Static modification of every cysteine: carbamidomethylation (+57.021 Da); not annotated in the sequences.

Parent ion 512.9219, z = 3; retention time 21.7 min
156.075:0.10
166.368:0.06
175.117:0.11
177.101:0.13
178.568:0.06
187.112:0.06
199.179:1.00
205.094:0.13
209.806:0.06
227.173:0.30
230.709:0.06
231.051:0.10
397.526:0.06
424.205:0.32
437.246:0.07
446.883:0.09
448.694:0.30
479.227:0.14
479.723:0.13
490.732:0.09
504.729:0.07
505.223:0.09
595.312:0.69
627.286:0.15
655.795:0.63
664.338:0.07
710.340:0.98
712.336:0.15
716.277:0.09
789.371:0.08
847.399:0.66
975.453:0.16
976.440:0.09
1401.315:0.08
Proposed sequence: LLGFMQHN(deam)GSLYR
Est. probability: 0.99
Runners-up: none in contention
Modified residues: deamidation on N8 | Explained intensity: 77% | Bonds covered: 8 of 12 | Species: Mus musculus | Order not fixed by the main ion series: F4-M5, G9-Y12
Annotation: {"175.12": "y1+", "595.31": "y5+", "710.34": "y6+", "847.40": "y7+", "424.21": "y7++", "975.45": "y8+", "627.29": "y10++", "655.80": "y11++", "712.34": "y12++", "227.17": "b2+", "479.23": "y8-H2O++", "479.72": "y8-NH3++", "199.18": "a2+", "177.10": "GF-CO internal", "205.09": "GF internal"}

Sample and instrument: Biological source: Mus musculus. Sample details: strain: HEK293T (expression host); material: purified recombinant ADAMTSL2-Myc-6xHis protein. The protease used was trypsin. Acquisition: HCD on Q Exactive.